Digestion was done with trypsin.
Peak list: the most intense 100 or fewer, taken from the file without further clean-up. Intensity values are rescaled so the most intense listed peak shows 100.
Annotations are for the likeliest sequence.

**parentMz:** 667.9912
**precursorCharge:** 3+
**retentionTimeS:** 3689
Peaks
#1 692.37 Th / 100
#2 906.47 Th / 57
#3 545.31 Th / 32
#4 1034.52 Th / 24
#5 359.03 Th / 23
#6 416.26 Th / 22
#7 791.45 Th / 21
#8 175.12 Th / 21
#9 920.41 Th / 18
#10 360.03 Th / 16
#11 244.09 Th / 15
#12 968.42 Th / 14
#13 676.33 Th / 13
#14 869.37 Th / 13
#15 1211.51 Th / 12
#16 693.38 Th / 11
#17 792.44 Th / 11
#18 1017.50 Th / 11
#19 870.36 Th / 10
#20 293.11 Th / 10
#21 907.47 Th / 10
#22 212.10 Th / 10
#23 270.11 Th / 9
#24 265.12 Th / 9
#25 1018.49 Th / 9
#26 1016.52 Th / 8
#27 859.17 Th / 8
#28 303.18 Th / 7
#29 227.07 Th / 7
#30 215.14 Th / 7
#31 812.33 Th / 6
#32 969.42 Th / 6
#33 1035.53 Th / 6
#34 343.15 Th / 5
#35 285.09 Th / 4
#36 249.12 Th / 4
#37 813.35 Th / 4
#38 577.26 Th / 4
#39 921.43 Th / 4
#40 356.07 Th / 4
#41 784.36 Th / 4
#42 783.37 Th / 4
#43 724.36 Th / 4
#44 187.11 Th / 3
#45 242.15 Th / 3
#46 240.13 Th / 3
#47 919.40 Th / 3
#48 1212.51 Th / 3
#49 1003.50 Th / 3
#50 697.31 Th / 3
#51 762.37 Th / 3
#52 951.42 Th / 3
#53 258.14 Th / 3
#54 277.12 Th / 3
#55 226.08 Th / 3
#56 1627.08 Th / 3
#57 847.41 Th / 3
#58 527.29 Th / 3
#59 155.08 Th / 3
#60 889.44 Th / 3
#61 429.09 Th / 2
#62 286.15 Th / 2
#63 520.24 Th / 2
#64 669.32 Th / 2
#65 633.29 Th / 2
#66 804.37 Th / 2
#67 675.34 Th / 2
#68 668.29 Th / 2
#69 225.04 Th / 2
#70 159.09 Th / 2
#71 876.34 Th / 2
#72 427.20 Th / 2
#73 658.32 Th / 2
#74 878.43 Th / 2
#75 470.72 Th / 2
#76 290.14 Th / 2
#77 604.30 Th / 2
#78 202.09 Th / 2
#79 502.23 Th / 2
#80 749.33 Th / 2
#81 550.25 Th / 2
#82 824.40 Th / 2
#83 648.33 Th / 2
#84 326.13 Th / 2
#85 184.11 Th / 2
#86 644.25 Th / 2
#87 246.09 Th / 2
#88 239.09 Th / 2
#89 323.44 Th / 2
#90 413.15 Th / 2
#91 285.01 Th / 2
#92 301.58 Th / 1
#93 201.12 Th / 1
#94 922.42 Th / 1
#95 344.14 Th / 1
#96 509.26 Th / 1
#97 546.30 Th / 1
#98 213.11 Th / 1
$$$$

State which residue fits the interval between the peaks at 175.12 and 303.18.
Here the gap is 128.06, a match for glutamine (Q) with its residue mass of 128.06.

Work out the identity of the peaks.
175.12 y1
303.18 y2
416.26 y3
545.31 y4
692.37 y5
791.45 y6
906.47 y7
1034.52 y8
293.11 b2
550.25 b4
697.31 b5
812.33 b6
869.37 b7
968.42 b8
1211.51 b10
286.15 y2-17
527.29 y4-18
675.34 y5-17
889.44 y7-17
1016.52 y8-18
1017.50 y8-17
509.26 y8-17^2
951.42 b8-17
265.12 a2
669.32 a5
240.13 int. EK-18
242.15 int. LQ
244.09 int. QD
249.12 int. EF-28
258.14 int. EK
277.12 int. EF
520.24 int. KEFD
693.38 y5 iso1
907.47 y7 iso1
969.42 b8 iso1
1035.53 y8 iso1
1212.51 b10 iso1

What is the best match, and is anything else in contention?
YEKEFDGVQDVFELQR (high, 99%)

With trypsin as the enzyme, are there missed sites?
The number of missed sites is 1: after K3.

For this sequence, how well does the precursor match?
Error in ppm: +1.9 (calculated m/z 667.9899).

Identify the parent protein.
Cytochrome c oxidase subunit 6, mitochondrial (SMACR_06640, A0A8S8ZNE6), residues 55 to 70.

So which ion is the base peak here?
Ion y5 is the peak at m/z 692.37: the last 5 residues (FELQR), charge 1+.